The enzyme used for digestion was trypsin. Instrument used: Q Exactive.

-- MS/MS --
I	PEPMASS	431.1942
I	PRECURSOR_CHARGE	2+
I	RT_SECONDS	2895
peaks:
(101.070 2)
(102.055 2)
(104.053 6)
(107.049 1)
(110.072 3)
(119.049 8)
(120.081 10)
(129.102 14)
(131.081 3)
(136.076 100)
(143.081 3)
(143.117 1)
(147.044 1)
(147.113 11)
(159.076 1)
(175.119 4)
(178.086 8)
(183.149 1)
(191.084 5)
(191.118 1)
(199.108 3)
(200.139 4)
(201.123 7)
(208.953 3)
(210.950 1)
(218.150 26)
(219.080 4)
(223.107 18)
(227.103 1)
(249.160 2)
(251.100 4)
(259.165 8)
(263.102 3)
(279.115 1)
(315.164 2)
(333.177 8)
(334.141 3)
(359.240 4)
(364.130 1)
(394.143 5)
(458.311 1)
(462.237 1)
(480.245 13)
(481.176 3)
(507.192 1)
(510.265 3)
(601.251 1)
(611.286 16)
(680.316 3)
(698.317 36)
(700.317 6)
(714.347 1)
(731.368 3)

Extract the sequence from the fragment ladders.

Precursor m/z 431.1942, charge 2+, neutral mass 860.374 Da.

Reading from the C-terminal end, the y series starts at water plus a proton (19.018):
y1 147.113: +128.095 = K
y2 218.150: +71.037 = A
y3 333.177: +115.027 = D
y4 480.245: +147.068 = F
y5 611.286: +131.041 = M
y6 698.317: +87.031 = S
MH+ - last y ion: 163.06 = Y

Calculated mass 860.374 Da; matched peptide YSMFDAK.

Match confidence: high, 99%
Annotated peaks:
* 104.053 = M immonium
* 120.081 = F immonium
* 129.102 = y1-H2O
* 136.076 = Y immonium
* 147.113 = y1
* 191.084 = internal SM-CO
* 200.139 = y2-H2O
* 201.123 = y2-NH3
* 218.150 = y2
* 219.080 = internal SM
* 223.107 = a2
* 251.100 = b2
* 263.102 = internal FD
* 279.115 = internal MF
* 315.164 = y3-H2O
* 333.177 = y3
* 334.141 = internal FDA
* 364.130 = b3-H2O
* 394.143 = internal MFD
* 462.237 = y4-H2O
* 480.245 = y4
* 481.176 = internal SMFD
* 611.286 = y5
* 698.317 = y6